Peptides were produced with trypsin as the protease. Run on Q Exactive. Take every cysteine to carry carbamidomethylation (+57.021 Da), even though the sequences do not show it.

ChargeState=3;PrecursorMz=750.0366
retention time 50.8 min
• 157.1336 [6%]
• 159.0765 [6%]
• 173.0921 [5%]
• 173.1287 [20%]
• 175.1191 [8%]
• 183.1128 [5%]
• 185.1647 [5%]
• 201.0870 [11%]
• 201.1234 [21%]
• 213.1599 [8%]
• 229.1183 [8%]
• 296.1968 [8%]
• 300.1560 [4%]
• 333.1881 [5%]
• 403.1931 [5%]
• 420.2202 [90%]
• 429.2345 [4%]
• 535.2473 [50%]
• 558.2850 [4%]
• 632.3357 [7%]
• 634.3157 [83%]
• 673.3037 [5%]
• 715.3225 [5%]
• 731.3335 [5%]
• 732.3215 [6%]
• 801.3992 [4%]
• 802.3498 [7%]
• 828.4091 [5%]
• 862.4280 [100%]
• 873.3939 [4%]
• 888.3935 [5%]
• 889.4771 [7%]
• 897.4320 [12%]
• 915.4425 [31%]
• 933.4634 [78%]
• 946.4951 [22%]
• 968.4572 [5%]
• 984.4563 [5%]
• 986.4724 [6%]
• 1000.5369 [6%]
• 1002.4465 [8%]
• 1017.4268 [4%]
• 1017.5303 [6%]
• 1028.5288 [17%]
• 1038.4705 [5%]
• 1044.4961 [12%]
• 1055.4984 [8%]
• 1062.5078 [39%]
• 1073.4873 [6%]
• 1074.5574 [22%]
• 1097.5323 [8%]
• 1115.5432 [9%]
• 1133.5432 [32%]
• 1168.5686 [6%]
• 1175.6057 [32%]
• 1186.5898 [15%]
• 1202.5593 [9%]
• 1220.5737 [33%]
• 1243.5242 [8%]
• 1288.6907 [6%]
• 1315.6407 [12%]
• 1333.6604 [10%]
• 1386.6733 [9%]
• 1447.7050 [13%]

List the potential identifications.
LSLDEDKNLSAEAIDVDSGTR
Chance of being right: 99%
Other candidates: none close

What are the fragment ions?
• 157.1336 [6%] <?>
• 159.0765 [6%] <int SA>
• 173.0921 [5%] <int AE-CO>
• 173.1287 [20%] <a2>
• 175.1191 [8%] <y1>
• 183.1128 [5%] <b2-H2O>
• 185.1647 [5%] <?>
• 201.0870 [11%] <int AE>
• 201.1234 [21%] <b2>
• 213.1599 [8%] <?>
• 229.1183 [8%] <int LD>
• 296.1968 [8%] <b3-H2O>
• 300.1560 [4%] <int AID>
• 333.1881 [5%] <y3>
• 403.1931 [5%] <y4-NH3>
• 420.2202 [90%] <y4>
• 429.2345 [4%] <b4>
• 535.2473 [50%] <y5>
• 558.2850 [4%] <?>
• 632.3357 [7%] <?>
• 634.3157 [83%] <y6>
• 673.3037 [5%] <b6>
• 715.3225 [5%] <?>
• 731.3335 [5%] <y7-H2O>
• 732.3215 [6%] <y7-NH3>
• 801.3992 [4%] <b7>
• 802.3498 [7%] <?>
• 828.4091 [5%] <?>
• 862.4280 [100%] <y8>
• 873.3939 [4%] <?>
• 888.3935 [5%] <?>
• 889.4771 [7%] <?>
• 897.4320 [12%] <b8-H2O>
• 915.4425 [31%] <b8>
• 933.4634 [78%] <y9>
• 946.4951 [22%] <?>
• 968.4572 [5%] <?>
• 984.4563 [5%] <?>
• 986.4724 [6%] <?>
• 1000.5369 [6%] <a9>
• 1002.4465 [8%] <?>
• 1017.4268 [4%] <?>
• 1017.5303 [6%] <?>
• 1028.5288 [17%] <b9>
• 1038.4705 [5%] <?>
• 1044.4961 [12%] <y10-H2O>
• 1055.4984 [8%] <?>
• 1062.5078 [39%] <y10>
• 1073.4873 [6%] <?>
• 1074.5574 [22%] <?>
• 1097.5323 [8%] <?>
• 1115.5432 [9%] <?>
• 1133.5432 [32%] <y11>
• 1168.5686 [6%] <?>
• 1175.6057 [32%] <?>
• 1186.5898 [15%] <b11>
• 1202.5593 [9%] <y12-H2O>
• 1220.5737 [33%] <y12>
• 1243.5242 [8%] <?>
• 1288.6907 [6%] <?>
• 1315.6407 [12%] <b12>
• 1333.6604 [10%] <y13>
• 1386.6733 [9%] <b13>
• 1447.7050 [13%] <y14>

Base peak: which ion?
The identity of the m/z 862.4280 peak is y8: the last 8 residues (IDVDSGTR), charge 1+.

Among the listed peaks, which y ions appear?
y1, y3, y4, y5, y6, y8, y9, y10, y11, y12, y13 and y14.

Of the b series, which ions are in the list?
b2, b4, b6, b7, b8, b9, b11, b12 and b13.

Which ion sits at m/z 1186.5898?
That peak, m/z 1186.5898, is b11: the first 11 residues (LSLDEDKNLSA), charge 1+.